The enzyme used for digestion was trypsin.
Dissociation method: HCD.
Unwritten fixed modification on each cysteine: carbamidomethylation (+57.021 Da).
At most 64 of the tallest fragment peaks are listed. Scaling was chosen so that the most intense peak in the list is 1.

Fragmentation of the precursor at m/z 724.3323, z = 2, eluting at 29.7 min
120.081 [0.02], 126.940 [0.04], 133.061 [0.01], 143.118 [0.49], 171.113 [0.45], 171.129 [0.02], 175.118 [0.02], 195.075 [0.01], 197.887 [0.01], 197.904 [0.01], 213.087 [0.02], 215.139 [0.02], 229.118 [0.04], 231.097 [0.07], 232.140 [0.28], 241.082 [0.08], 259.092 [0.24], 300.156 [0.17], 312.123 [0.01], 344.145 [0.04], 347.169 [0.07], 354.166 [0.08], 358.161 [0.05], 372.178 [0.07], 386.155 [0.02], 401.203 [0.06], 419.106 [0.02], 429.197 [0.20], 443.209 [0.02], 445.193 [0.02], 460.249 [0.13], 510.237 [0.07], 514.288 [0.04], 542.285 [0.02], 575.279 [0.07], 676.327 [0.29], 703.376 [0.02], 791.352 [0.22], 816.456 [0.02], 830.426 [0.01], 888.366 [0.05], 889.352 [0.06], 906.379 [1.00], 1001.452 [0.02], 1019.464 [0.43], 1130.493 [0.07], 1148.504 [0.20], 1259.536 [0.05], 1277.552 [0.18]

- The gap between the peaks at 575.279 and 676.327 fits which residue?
  The gap comes to 101.048. The residue that fits is threonine (T), residue mass 101.048.

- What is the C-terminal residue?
  It is arginine (R).

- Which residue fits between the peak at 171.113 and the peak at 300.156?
  The two peaks differ by 129.043; this matches glutamate (E), residue mass 129.043.

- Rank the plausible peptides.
  1) AVEELN[+0.9840]DTDLDGR (prob. 0.99)

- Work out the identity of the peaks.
  y1: 175.118
y2: 232.140
y3: 347.169
y4: 460.249
y5: 575.279
y6: 676.327
y7: 791.352
y8: 906.379
y9: 1019.464
y9 2+: 510.237
y10: 1148.504
y11: 1277.552
b2: 171.113
b3: 300.156
b4: 429.197
b5: 542.285
y8-H2O: 888.366
y8-NH3: 889.352
y9-H2O: 1001.452
y10-H2O: 1130.493
y11-H2O: 1259.536
a2: 143.118
a4: 401.203
a5: 514.288
internal VE: 229.118
internal EE-CO: 231.097
internal EE-H2O: 241.082
internal EE: 259.092
internal LN[+0.9840]D: 344.145
internal EEL-H2O: 354.166
internal VEE: 358.161
internal EEL: 372.178
internal LN[+0.9840]DT: 445.193

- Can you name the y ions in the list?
  y1, y2, y3, y4, y5, y6, y7, y8, y9, y10 and y11.

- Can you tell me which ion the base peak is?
  The peak at m/z 906.379 is the ion y8, which here means the last 8 residues (NDTDLDGR), charge 1+.